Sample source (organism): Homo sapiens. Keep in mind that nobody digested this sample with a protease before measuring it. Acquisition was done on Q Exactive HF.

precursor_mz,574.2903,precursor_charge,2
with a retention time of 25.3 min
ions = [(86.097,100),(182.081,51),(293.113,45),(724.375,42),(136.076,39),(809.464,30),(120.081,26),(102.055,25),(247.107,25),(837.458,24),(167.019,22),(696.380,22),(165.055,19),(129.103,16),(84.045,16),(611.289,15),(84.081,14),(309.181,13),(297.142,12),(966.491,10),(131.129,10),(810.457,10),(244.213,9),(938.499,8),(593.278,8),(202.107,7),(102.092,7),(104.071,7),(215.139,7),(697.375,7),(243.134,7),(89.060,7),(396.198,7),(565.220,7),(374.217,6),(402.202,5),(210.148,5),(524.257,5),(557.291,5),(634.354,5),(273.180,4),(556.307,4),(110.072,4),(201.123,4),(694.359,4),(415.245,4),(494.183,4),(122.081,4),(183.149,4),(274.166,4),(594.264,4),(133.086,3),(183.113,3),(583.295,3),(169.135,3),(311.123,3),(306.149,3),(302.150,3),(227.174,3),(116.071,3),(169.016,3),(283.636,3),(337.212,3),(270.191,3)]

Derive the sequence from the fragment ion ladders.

Since the precursor at m/z 574.2903 has charge 2+, its neutral mass is 1146.566 Da.

Reading from the N-terminal end, the b series starts at a proton (1.007):
b(n) 396.198: +395.191 = a gap of unknown composition
b(n) 524.257: +128.059 = Q
b(n) 611.289: +87.032 = S
b(n) 724.375: +113.086 = L/I
b(n) 837.458: +113.083 = L/I
b(n) 966.491: +129.033 = E
Going from the last b ion to the whole peptide (MH+ minus water): 163.07 = Y

What the steps support is [395.191 Da]QSLLEY; they leave the rest open. Leu and Ile weigh the same, so both are written L.

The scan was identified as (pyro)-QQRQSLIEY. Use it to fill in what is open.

(pyro)-QQR weighs 395.192, for the gap of 395.191.
Its calculated mass is 1146.567 Da, and the precursor gives 1146.566.

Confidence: 99%
Peak identities: 84.045 -> a1 | 86.097 -> Imm-L/I | 102.055 -> Imm-E | 136.076 -> Imm-Y | 182.081 -> y1 | 183.113 -> int(SL-18) | 201.123 -> int(SL) | 215.139 -> int(IE-28) | 227.174 -> int(LI) | 243.134 -> int(IE) | 293.113 -> y2-18 | 297.142 -> b5-18^2+ | 306.149 -> b5^2+ | 311.123 -> y2 | 396.198 -> b3 | 524.257 -> b4 | 583.295 -> a5 | 593.278 -> b5-18 | 594.264 -> b5-17 | 611.289 -> b5 | 696.380 -> a6 | 724.375 -> b6 | 809.464 -> a7 | 837.458 -> b7 | 938.499 -> a8 | 966.491 -> b8